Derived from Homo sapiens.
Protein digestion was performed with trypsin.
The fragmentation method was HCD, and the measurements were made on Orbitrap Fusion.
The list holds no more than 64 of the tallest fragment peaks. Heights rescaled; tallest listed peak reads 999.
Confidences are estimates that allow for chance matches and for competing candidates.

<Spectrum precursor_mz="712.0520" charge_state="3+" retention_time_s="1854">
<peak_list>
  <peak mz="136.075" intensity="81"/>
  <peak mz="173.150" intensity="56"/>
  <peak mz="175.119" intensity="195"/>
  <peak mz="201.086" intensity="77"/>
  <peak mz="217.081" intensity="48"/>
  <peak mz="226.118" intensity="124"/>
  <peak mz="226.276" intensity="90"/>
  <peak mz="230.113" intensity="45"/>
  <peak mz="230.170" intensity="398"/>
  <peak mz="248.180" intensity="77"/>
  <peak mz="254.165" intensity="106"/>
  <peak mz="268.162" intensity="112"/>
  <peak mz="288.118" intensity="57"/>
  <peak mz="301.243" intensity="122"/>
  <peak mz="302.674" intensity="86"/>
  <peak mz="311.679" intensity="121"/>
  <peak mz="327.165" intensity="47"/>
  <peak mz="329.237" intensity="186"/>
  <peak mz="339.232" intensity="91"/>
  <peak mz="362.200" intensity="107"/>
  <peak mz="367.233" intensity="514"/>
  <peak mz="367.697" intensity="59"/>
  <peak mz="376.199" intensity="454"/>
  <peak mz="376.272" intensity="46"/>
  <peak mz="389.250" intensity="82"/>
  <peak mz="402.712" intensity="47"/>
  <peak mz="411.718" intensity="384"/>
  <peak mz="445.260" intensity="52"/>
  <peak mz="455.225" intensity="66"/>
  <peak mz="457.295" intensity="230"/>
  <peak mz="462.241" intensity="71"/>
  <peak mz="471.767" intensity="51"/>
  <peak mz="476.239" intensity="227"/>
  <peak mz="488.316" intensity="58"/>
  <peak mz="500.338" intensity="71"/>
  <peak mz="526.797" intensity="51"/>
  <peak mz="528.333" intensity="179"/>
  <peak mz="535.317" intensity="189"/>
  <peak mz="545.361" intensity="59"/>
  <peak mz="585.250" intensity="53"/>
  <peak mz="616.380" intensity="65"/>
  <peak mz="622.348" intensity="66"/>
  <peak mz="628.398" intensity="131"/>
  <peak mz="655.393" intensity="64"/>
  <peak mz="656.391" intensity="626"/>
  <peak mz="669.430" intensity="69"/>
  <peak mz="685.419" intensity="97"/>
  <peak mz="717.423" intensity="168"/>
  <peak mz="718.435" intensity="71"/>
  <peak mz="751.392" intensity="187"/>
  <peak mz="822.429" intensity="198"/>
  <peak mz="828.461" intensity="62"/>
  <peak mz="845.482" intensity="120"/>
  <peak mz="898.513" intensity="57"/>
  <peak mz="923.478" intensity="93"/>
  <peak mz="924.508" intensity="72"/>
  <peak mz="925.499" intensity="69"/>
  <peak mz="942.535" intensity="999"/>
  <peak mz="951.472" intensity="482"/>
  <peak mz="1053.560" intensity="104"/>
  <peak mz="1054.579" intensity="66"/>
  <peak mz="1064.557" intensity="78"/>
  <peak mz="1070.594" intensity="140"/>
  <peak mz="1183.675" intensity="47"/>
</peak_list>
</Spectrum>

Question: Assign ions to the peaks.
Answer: 175.12 is y1, 389.25 is y3, 488.32 is y4, 616.38 is y5, 717.42 is y6, 845.48 is y7, 942.54 is y8, 471.77 is y8^2+, 1070.59 is y9, 1183.68 is y10, 367.23 is b1, 535.32 is b3, 268.16 is b3^2+, 622.35 is b4, 311.68 is b4^2+, 751.39 is b5, 376.20 is b5^2+, 822.43 is b6, 411.72 is b6^2+, 951.47 is b7, 476.24 is b7^2+, 1064.56 is b8, 828.46 is y7-NH3, 925.50 is y8-NH3, 1053.56 is y9-NH3, 526.80 is y9-H2O^2+, 302.67 is b4-H2O^2+, 402.71 is b6-H2O^2+, 339.23 is a1, 923.48 is a7, 201.09 is int(EA), 217.08 is int(SE), 226.12 is int(QP), 230.11 is int(QT), 288.12 is int(ASE), 327.17 is int(PQT), 455.23 is int(QPQT), 585.25 is int(PASEAE), 230.17 is cleaved tag

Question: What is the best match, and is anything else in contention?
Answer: [TMT6plex]-HPASEAEIQPQTQVTLR, probability 99%

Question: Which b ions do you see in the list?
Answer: b1, b3, b4, b5, b6, b7 and b8.